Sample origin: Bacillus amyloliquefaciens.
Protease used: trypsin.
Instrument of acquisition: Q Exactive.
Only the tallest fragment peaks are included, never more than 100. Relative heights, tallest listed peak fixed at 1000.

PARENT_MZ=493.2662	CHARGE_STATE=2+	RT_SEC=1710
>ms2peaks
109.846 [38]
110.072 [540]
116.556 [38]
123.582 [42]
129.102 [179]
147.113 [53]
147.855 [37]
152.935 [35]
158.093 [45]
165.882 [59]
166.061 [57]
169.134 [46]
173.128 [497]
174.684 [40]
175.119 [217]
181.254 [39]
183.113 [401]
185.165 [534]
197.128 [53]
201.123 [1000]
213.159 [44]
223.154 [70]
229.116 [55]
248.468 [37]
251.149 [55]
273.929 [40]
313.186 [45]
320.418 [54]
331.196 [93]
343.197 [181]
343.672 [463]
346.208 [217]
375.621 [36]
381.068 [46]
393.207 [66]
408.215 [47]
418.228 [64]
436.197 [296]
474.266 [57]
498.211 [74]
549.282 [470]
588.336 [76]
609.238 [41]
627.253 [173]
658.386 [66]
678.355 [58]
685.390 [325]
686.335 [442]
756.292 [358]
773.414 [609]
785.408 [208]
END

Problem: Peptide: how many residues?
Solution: Length: 8 residues.

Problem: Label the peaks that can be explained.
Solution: 175.12 y1 +R | 436.20 y3 +TC[+57.0215] | 549.28 y4 +I | 686.34 y5 +H | 343.67 y5(2+) | 785.41 y6 +V | 393.21 y6(2+) | 201.12 b2 +SL | 158.09 y1-NH3 | 183.11 b2-H2O | 173.13 a2 | 185.17 internal-LV-CO | 213.16 internal-LV | 223.15 internal-HI-CO | 251.15 internal-HI | 110.07 H immonium

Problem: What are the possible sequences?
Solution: SLVHITC[+57.0215]R 0.98

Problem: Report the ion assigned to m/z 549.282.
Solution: For m/z 549.282, the assignment is y4: the last 4 residues (ITCR), charge 1+.

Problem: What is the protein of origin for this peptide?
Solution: Bifunctional homocysteine S-methyltransferase/methylenetetrahydrofolate reductase (PV946_11055, A0AAP4DII1), residues 380 to 387 (shared; other genes: 1).

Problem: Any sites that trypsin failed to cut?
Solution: No missed sites.